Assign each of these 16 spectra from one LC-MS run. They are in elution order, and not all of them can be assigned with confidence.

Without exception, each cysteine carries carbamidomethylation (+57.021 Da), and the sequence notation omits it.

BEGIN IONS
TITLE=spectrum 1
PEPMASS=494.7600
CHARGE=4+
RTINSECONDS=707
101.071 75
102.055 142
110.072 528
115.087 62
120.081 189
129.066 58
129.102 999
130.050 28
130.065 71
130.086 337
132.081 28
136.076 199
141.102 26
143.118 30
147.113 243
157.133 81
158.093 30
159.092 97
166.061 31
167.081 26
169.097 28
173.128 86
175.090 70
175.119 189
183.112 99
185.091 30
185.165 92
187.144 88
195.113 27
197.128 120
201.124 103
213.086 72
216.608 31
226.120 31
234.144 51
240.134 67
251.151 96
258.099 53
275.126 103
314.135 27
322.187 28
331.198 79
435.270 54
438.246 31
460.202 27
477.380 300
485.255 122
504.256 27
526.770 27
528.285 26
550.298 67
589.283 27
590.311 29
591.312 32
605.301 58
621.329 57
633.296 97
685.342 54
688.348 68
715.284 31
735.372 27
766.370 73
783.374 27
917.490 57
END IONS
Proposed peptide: HHGQEGSILVTKVEEPSK isolated at M+1
Certainty: 0.90
Next best: none in contention
Monoisotopic mass: 1974.0171 Da
Explained intensity: 45%
Taxon: Homo sapiens
What each peak is:
ion	m/z
imm Q	101.071
imm E	102.055
imm H	110.072
y1-H2O	129.102
y1-NH3	130.086
y1	147.113
y2	234.144
b2	275.126
b3-H2O	314.135
y3	331.198
b4	460.202
y5	589.283
y6	688.348
b7-H2O	715.284
y8	917.490

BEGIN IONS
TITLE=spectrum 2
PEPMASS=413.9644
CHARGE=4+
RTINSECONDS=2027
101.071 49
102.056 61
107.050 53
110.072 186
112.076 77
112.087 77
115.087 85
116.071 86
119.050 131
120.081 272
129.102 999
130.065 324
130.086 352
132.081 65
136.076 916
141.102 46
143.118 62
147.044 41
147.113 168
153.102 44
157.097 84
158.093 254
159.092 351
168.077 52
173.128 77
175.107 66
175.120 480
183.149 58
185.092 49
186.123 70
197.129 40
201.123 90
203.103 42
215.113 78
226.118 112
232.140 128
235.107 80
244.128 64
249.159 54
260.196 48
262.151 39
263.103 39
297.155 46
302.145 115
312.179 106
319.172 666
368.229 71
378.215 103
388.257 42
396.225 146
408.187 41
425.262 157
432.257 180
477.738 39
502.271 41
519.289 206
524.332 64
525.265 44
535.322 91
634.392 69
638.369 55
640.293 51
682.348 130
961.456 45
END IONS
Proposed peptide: QGKVEDKWYSLSGR
Certainty: 0.90
Next best: none in contention
Monoisotopic mass: 1651.8318 Da
Precursor mass error: -2.0 ppm
Explained intensity: 49%
Taxon: Homo sapiens
What each peak is:
ion	m/z
a1	101.071
imm E	102.056
imm R-NH3	112.087
imm Y	136.076
a2	158.093
imm W	159.092
b2-H2O	168.077
int. SL-CO	173.128
y1	175.120
int. GK	186.123
int. SL	201.123
y2-NH3	215.113
y2	232.140
int. DK	244.128
b3-NH3	297.155
y3-NH3	302.145
y3	319.172
b4-NH3	396.225
y4	432.257
b8-NH3++	477.738
y5	519.289
b5-NH3	525.265
b6-NH3	640.293
y6	682.348

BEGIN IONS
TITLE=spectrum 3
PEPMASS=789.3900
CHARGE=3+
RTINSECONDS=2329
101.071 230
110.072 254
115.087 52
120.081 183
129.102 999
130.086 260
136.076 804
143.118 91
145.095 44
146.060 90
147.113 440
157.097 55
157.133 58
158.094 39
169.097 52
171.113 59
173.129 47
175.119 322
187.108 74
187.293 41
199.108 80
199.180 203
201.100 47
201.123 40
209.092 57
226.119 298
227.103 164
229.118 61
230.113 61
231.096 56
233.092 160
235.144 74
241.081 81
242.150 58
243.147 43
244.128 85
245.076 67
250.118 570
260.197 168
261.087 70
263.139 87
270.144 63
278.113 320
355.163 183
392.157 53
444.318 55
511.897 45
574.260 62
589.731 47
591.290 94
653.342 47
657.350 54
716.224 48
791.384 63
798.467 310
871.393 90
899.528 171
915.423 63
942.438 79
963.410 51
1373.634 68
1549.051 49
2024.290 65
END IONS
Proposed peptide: NYNKAVEEEDKM(ox)TPEQLAIK
Certainty: 0.90
Next best: none in contention
Monoisotopic mass: 2365.1471 Da
Precursor mass error: +0.4 ppm
Explained intensity: 54%
Taxon: Homo sapiens
What each peak is:
ion	m/z
imm Q	101.071
y1-H2O	129.102
y1-NH3	130.086
imm Y	136.076
y1	147.113
a2	250.118
y2	260.197
b2-NH3	261.087
b2	278.113
int. PEQ	355.163
b3	392.157
y4	444.318
b5-NH3	574.260
b5	591.290
y7	798.467
y8	899.528

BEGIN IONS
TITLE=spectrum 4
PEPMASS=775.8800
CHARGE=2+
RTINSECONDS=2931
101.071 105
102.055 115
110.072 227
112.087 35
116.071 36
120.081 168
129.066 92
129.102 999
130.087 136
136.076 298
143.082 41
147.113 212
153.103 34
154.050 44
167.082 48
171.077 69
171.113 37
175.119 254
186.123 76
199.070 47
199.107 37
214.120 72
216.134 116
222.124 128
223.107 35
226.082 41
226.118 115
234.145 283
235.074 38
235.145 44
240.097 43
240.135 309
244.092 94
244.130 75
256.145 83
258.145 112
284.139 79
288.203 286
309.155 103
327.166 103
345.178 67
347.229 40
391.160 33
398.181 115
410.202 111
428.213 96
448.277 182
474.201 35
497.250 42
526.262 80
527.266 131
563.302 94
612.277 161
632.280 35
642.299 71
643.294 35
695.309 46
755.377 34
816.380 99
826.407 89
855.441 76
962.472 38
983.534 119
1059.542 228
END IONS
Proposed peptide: EKSM(ox)PWNVDTLSK
Certainty: 0.99
Next best: none in contention
Monoisotopic mass: 1549.7446 Da
Precursor mass error: +0.5 ppm
Explained intensity: 47%
Taxon: Homo sapiens
What each peak is:
ion	m/z
a1	102.055
y1-H2O	129.102
y1-NH3	130.087
y1	147.113
y2-H2O	216.134
y2	234.145
b2-H2O	240.135
b2	258.145
b3-H2O	327.166
b3	345.178
y3	347.229
int. PWN	398.181
b4-CH4SO	428.213
y4	448.277
b4-H2O	474.201
int. PWNV	497.250
y5	563.302
int. PWNVD	612.277
y9	1059.542

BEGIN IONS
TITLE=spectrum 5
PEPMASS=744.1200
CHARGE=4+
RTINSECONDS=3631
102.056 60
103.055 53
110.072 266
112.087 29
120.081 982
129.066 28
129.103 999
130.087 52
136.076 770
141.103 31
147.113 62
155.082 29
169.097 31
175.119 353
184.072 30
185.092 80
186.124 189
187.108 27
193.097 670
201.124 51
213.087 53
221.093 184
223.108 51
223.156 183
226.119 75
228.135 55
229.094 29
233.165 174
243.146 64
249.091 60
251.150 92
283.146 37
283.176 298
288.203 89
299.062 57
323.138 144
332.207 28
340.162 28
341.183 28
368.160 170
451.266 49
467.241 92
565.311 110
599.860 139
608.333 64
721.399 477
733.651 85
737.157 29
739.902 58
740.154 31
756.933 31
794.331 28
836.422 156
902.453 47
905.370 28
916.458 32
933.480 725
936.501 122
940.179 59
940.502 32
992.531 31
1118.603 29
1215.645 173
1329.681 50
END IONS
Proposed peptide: GYFINNKQDGESYKNPGKPDGVNYIR
Certainty: 0.90
Next best: none in contention
Monoisotopic mass: 2972.4417 Da
Precursor mass error: +3.1 ppm
Explained intensity: 65%
Taxon: Homo sapiens
What each peak is:
ion	m/z
imm E	102.056
imm R-NH3	112.087
imm F	120.081
imm Y	136.076
int. PG	155.082
y1	175.119
int. PD-CO	185.092
int. GK	186.124
a2	193.097
int. PD	213.087
b2	221.093
int. IN	228.135
int. NN	229.094
int. NK	243.146
int. PGK	283.176
y2	288.203
a3	340.162
int. KPD	341.183
b3	368.160
y3	451.266
y8++	467.241
y4	565.311
y11++	608.333
y6	721.399
y7	836.422
y8-NH3	916.458
y8	933.480
y10	1118.603
y11	1215.645
y12	1329.681

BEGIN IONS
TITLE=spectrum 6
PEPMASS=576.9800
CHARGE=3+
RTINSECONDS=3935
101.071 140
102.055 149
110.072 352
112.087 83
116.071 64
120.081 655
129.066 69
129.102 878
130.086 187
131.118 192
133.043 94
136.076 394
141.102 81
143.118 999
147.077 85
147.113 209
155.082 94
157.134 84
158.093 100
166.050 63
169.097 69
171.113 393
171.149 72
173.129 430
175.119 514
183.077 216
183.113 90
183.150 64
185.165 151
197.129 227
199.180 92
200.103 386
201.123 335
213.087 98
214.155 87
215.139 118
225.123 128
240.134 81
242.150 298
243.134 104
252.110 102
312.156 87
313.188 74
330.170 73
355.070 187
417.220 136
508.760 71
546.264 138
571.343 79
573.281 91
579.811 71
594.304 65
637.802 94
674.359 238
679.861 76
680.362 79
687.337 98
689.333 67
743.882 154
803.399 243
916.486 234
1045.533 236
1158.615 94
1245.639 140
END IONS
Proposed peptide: AVAQLSLELEKEQNR isolated at M+1
Certainty: 0.90
Next best: none in contention
Monoisotopic mass: 1726.9214 Da
Explained intensity: 38%
Taxon: Homo sapiens
What each peak is:
ion	m/z
imm Q	101.071
imm E	102.055
imm R-NH3	112.087
a2	143.118
y1-NH3	158.093
b2	171.113
y1	175.119
a3	214.155
b3	242.150
int. AQL	313.188
y3	417.220
y4	546.264
y9++	579.811
y5	674.359
y11++	679.861
y11++ iso1	680.362
y6	803.399
y7	916.486
y8	1045.533
y9	1158.615
y10	1245.639

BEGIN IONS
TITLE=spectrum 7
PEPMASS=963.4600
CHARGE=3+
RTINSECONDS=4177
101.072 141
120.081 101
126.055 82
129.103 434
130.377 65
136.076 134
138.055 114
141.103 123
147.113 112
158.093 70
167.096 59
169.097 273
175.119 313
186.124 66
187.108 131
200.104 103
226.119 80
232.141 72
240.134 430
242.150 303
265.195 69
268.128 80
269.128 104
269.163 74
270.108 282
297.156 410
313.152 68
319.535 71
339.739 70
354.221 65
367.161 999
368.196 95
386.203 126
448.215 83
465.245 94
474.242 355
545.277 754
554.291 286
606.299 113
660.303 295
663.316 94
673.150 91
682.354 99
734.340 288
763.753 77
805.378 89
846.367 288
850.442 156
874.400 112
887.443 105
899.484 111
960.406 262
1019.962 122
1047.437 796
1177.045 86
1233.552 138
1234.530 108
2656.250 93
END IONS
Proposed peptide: GSLQPAPAQPPGDPAAQASVSNGEDAGGGAGR isolated at M+1
Certainty: 0.90
Next best: none in contention
Monoisotopic mass: 2886.3492 Da
Explained intensity: 69%
Taxon: Homo sapiens
What each peak is:
ion	m/z
imm Q	101.072
int. PA-CO	141.103
y1-NH3	158.093
int. PA	169.097
y1	175.119
int. SV	187.108
int. AQ	200.104
int. QP	226.119
y2	232.141
b3-H2O	240.134
int. LQ	242.150
int. PGD	270.108
int. QPA	297.156
int. PPGD	367.161
b4-H2O	368.196
b4	386.203
b5-H2O	465.245
y6	474.242
y7	545.277
b6	554.291
y8	660.303
y10	846.367
b9	850.442
y11	960.406
y12	1047.437
y14	1233.552
b30	2656.250

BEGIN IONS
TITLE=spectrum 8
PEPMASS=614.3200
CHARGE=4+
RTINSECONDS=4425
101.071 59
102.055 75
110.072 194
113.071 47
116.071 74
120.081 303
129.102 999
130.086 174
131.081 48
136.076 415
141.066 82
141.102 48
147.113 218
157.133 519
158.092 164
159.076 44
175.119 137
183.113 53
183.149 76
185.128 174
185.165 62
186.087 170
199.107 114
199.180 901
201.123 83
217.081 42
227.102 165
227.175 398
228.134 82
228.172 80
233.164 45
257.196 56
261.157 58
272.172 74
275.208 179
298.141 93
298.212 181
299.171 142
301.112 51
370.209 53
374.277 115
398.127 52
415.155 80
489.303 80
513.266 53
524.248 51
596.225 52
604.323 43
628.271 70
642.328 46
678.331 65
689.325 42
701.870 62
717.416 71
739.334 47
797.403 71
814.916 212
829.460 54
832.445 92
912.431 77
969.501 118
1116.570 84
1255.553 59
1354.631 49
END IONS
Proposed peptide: LIAIN(deam)ANDPEASKFHDIDDVKK
Certainty: 0.45
Next best: LIAINAN(deam)DPEASKFHDIDDVKK, probability 0.45; LIAINANDPEASKFHDIDDVKK isolated at M+1, probability 0.10
Taxon: Homo sapiens
What each peak is (top candidate):
ion	m/z
imm E	102.055
imm H	110.072
imm F	120.081
y1-H2O	129.102
y1-NH3	130.086
y1	147.113
a2	199.180
b2	227.175
y2-H2O	257.196
y2	275.208
int. PEA	298.141
b3	298.212
int. N(deam)AN	301.112
y3	374.277
y4	489.303
int. PEASK	513.266
y12++	701.870
y6	717.416
y14++	814.916
y7	832.445
y8	969.501
y9	1116.570

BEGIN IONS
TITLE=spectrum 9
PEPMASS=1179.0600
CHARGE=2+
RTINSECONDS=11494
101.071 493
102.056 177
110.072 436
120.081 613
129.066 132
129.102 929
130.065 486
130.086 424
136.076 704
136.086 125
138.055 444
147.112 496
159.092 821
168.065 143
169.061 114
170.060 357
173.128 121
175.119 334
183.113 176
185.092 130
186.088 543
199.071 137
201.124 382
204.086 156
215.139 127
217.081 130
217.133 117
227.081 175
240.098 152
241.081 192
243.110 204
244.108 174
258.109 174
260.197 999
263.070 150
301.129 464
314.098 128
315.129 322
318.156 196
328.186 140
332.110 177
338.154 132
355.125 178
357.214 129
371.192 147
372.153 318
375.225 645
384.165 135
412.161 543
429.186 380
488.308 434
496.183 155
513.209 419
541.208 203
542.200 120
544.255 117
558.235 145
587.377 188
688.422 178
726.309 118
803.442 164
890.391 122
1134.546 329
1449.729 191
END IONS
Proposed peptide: WGGQEYSVTTLSEDDTVLDLK isolated at M+1
Certainty: 0.90
Next best: none in contention
Monoisotopic mass: 2355.1118 Da
Explained intensity: 68%
Taxon: Homo sapiens
What each peak is:
ion	m/z
imm Q	101.071
imm E	102.056
y1-H2O	129.102
y1-NH3	130.086
imm Y	136.076
y1	147.112
imm W	159.092
int. VT-CO	173.128
int. VT-H2O	183.113
int. GQ	186.088
int. SE-H2O	199.071
int. VT	201.124
int. TL	215.139
int. SE	217.081
int. QE-H2O	240.098
int. GGQ	243.110
b2	244.108
int. QE	258.109
y2	260.197
b3	301.129
int. SED-H2O	314.098
int. GQE	315.129
int. VLD	328.186
int. SED	332.110
y3-H2O	357.214
int. GGQE	372.153
y3	375.225
b4-NH3	412.161
b4	429.186
y4	488.308
b5-NH3	541.208
b5	558.235
y5	587.377
y6	688.422
y7	803.442
y10	1134.546
y13	1449.729

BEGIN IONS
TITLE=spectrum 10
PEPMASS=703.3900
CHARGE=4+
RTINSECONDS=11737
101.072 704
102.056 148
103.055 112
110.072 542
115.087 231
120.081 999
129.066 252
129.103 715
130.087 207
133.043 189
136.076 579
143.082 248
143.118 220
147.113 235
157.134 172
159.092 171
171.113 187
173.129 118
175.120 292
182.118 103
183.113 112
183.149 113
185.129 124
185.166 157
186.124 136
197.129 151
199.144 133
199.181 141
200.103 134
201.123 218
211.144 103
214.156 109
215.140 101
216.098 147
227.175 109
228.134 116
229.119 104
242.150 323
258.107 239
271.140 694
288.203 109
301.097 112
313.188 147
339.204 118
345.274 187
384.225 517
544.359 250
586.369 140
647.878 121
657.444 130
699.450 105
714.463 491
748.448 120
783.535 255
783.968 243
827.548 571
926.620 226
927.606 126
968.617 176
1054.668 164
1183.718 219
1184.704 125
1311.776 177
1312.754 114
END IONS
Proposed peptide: AAQLIGTCSQNVAAIQEQVLGLGALRK isolated at M+1
Certainty: 0.90
Next best: none in contention
Monoisotopic mass: 2808.5280 Da
Explained intensity: 48%
Taxon: Homo sapiens
What each peak is:
ion	m/z
imm Q	101.072
imm E	102.056
a2	115.087
y1-H2O	129.103
y1-NH3	130.087
imm C(cam)	133.043
b2	143.082
y1	147.113
int. GLG	228.134
int. VAA	242.150
b3	271.140
int. AQL	313.188
b4	384.225
y5	544.359
y12-NH3++	647.878
y6	657.444
y7	714.463
y14++	748.448
y15++	783.968
y8	827.548
y9	926.620
y10	1054.668
y11	1183.718
y12	1311.776

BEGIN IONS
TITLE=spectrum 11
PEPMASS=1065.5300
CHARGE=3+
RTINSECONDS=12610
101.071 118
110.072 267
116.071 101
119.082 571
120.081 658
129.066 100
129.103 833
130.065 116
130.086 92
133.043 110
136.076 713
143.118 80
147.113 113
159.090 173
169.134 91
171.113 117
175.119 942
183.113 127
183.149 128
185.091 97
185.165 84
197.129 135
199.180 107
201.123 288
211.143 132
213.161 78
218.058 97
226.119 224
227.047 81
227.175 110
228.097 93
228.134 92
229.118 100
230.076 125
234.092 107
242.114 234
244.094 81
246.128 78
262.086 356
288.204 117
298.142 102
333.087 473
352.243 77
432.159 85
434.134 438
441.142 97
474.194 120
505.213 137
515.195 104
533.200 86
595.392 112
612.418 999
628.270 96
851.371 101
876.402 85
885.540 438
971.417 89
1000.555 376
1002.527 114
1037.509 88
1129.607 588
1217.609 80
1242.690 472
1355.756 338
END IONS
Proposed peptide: TCGDVLDNLKGDCYQVLIEDCIPVLKR isolated at M+1
Certainty: 0.85
Next best: anything else, probability 0.15
Monoisotopic mass: 3192.5617 Da
Explained intensity: 61%
Taxon: Homo sapiens
What each peak is:
ion	m/z
imm Q	101.071
imm C(cam)	133.043
imm Y	136.076
int. PV-CO	169.134
y1	175.119
int. IP-CO	183.149
int. VL-CO	185.165
int. PV	197.129
int. LI-CO	199.180
int. LD-CO	201.123
int. IP	211.143
int. VL	213.161
int. CG	218.058
int. LI	227.175
int. NL	228.134
int. LD	229.118
int. DN	230.076
a2	234.092
b2	262.086
int. CGD	333.087
b4	434.134
b5-H2O	515.195
b5	533.200
y5-NH3	595.392
y5	612.418
b6-H2O	628.270
y7	885.540
b9-NH3	971.417
y8	1000.555
y9	1129.607
y10	1242.690
y11	1355.756

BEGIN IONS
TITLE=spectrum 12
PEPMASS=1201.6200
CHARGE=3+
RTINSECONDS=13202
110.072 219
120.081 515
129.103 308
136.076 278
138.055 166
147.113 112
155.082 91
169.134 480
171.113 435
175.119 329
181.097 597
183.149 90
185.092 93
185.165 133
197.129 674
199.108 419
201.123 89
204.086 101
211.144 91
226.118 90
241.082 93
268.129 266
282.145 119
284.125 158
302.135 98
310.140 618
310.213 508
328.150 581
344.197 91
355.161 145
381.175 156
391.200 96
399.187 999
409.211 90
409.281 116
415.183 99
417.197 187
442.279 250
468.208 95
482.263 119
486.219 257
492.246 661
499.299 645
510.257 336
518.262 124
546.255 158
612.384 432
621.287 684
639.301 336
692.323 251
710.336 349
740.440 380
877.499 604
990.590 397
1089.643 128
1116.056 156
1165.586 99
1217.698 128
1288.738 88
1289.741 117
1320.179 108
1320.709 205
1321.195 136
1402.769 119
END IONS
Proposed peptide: (ac)-QLSPTEAFPVLVGDMDNSGSLNAQVIHQLGPGLR
Certainty: 0.90
Next best: none in contention
Monoisotopic mass: 3601.8199 Da
Precursor mass error: +5.1 ppm
Explained intensity: 46%
Taxon: Homo sapiens
What each peak is:
ion	m/z
imm H	110.072
imm F	120.081
y1	175.119
int. TEA-H2O	284.125
int. TEA	302.135
int. PTE-H2O	310.140
int. PVL	310.213
int. PTE	328.150
int. FPV	344.197
int. PTEA	399.187
int. PVLV	409.281
int. SPTE	415.183
y4	442.279
y5-NH3	482.263
y5	499.299
int. PTEAF	546.255
y6	612.384
y7	740.440
y8	877.499
y9	990.590
y10	1089.643
y11	1217.698
y12	1288.738
y12 iso1	1289.741
y13	1402.769

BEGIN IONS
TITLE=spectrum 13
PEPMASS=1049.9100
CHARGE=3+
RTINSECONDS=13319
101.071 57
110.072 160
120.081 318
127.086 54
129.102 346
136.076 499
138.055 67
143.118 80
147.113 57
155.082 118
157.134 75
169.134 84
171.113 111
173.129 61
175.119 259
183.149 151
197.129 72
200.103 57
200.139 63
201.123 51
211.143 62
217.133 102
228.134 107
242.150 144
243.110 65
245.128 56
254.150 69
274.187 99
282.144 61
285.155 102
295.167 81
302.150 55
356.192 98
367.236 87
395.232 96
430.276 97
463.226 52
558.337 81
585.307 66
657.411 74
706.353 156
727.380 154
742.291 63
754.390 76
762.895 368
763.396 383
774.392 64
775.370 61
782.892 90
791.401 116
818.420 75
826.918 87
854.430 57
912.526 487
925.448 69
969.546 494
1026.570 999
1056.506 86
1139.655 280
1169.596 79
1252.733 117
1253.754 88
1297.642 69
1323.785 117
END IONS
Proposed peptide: QAVLKGMGSGQLQN(deam)LGAAVAILGGPGTVQGVVR
Certainty: 0.40
Next best: QAVLKGMGSGQLQ(deam)NLGAAVAILGGPGTVQGVVR, probability 0.25; QAVLKGMGSGQ(deam)LQNLGAAVAILGGPGTVQGVVR, probability 0.20; anything else, probability 0.15
The fragments leave the site open.
Taxon: Homo sapiens
What each peak is (top candidate):
ion	m/z
a1	101.071
y1	175.119
b2	200.103
int. LGG	228.134
int. LGA	242.150
y2	274.187
b3-NH3	282.144
int. VQG	285.155
b7-NH3++	356.192
b4-NH3	395.232
y4	430.276
y5	558.337
y6	657.411
y9	912.526
y10	969.546
y11	1026.570
y12	1139.655
y13	1252.733
y14	1323.785

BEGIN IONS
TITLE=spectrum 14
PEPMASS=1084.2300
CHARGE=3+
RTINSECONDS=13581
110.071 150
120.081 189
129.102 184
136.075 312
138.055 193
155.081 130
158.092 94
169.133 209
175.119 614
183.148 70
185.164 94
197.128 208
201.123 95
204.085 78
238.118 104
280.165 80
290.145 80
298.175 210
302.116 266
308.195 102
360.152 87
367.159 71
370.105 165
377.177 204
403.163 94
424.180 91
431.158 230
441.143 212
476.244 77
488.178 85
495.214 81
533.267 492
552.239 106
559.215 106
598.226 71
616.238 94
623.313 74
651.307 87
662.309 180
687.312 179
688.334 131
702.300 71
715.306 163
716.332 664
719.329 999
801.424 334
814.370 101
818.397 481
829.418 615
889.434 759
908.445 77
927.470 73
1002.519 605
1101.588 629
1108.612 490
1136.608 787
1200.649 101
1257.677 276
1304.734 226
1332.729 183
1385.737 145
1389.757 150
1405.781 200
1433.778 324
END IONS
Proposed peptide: Q(deam)GLYDRLPPLPVTPGMEGAGVVIAVGEGVSDR
Certainty: 0.70
Next best: QGLYDRLPPLPVTPGMEGAGVVIAVGEGVSDR isolated at M+1, probability 0.20
A deamidated peptide is hard to tell from a heavier isotope of the unmodified one.
Taxon: Homo sapiens
What each peak is (top candidate):
ion	m/z
imm Y	136.075
int. PG	155.081
y1-NH3	158.092
int. PV-CO	169.133
y1	175.119
int. PV	197.128
int. VT	201.123
int. PVT-H2O	280.165
y2	290.145
int. PVT	298.175
int. LPP	308.195
y3-NH3	360.152
y3	377.177
y4	476.244
y5	533.267
y6	662.309
y7-NH3	702.300
b6-H2O	716.332
y7	719.329
y8	818.397
b7-H2O	829.418
y9	889.434
y10	1002.519
y11	1101.588
b10-H2O	1136.608
y12	1200.649
y13	1257.677
b12-H2O	1332.729
y15	1385.737
b13-H2O	1433.778

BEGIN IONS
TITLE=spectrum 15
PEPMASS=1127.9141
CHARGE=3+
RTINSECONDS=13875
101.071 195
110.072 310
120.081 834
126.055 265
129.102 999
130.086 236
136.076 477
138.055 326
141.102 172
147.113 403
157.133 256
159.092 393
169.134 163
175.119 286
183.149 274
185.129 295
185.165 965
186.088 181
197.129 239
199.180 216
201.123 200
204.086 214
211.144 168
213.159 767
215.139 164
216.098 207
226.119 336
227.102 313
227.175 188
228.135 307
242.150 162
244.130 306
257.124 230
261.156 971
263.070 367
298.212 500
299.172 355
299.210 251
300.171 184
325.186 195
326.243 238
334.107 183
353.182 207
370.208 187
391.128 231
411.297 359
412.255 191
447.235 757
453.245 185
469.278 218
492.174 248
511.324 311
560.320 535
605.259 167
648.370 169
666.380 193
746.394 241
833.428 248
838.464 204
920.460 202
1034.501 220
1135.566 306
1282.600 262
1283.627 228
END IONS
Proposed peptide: VILNAATLTGAM(ox)DVALGSGATGVFTNSSWLWNK
Certainty: 0.90
Next best: none in contention
Monoisotopic mass: 3380.7075 Da
Precursor mass error: +3.8 ppm
Explained intensity: 64%
Taxon: Homo sapiens
What each peak is:
ion	m/z
imm F	120.081
y1-H2O	129.102
y1-NH3	130.086
y1	147.113
int. AL-CO	157.133
imm W	159.092
int. AL	185.129
a2	185.165
int. NA	186.088
int. TL-H2O	197.129
int. IL-CO	199.180
b2	213.159
int. TL	215.139
int. TN	216.098
int. IL	227.175
int. LN	228.135
int. ALG	242.150
y2-NH3	244.130
int. NAA	257.124
y2	261.156
int. M(ox)D	263.070
int. LNA	299.172
int. WL	300.171
b3	326.243
int. AM(ox)D	334.107
int. LNAA	370.208
int. GAM(ox)D	391.128
int. ILNA	412.255
y3	447.235
b5	511.324
y4	560.320
b7-NH3	666.380
y5	746.394
y6	833.428
y7	920.460
y8	1034.501

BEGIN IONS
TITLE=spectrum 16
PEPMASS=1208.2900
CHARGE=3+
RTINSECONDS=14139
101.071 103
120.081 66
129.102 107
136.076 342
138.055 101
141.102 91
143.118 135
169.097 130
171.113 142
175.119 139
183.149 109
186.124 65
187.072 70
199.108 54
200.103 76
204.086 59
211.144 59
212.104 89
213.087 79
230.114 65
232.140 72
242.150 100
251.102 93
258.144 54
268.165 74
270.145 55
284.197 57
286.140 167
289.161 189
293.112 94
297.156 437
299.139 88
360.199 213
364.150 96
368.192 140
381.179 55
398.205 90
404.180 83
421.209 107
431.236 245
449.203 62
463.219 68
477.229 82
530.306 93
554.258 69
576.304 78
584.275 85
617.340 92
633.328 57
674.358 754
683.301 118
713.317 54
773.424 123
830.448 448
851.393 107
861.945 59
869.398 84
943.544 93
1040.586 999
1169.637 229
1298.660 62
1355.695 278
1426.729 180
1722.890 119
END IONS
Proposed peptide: GLDYYTGVIYEAVLLQTPAQAGEEPLGVGSVAAGGR isolated at M+1
Certainty: 0.90
Next best: none in contention
Monoisotopic mass: 3620.8362 Da
Explained intensity: 87%
Taxon: Homo sapiens
What each peak is:
ion	m/z
imm Q	101.071
imm Y	136.076
int. PA-CO	141.102
a2	143.118
int. PA	169.097
b2	171.113
y1	175.119
int. PL-CO	183.149
int. GE	187.072
int. TP	199.108
int. AQ	200.103
int. PL	211.144
int. QT-H2O	212.104
int. QT	230.114
y2	232.140
int. LQ	242.150
a3	258.144
int. PLG	268.165
int. TPA	270.145
int. AVL	284.197
b3	286.140
y3	289.161
int. YE	293.112
int. PAQ	297.156
y4	360.199
int. YEA	364.150
int. PAQA	368.192
int. QTPA	398.205
a4	421.209
y5	431.236
b4	449.203
int. YEAV	463.219
y6	530.306
int. PAQAGE	554.258
y13-H2O++	576.304
y7	617.340
y8	674.358
b6	713.317
y9	773.424
y10	830.448
b8-H2O	851.393
y19++	861.945
b8	869.398
y11	943.544
y12	1040.586
y13	1169.637
y14	1298.660
y15	1355.695
y16	1426.729
y19	1722.890

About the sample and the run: The sample was taken from Homo sapiens. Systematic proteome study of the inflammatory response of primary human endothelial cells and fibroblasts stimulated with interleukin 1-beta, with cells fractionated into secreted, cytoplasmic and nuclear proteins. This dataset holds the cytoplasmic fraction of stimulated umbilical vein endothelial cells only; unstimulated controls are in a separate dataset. The sample: strain: HUVEC (primary human umbilical vein endothelial cells); material: endothelial cells; treatment: interleukin 1-beta; extract: cytoplasmic fraction; method: Q Exactive, data-dependent acquisition, label-free. The peptides result from digestion with trypsin. The experiment used HCD for fragmentation.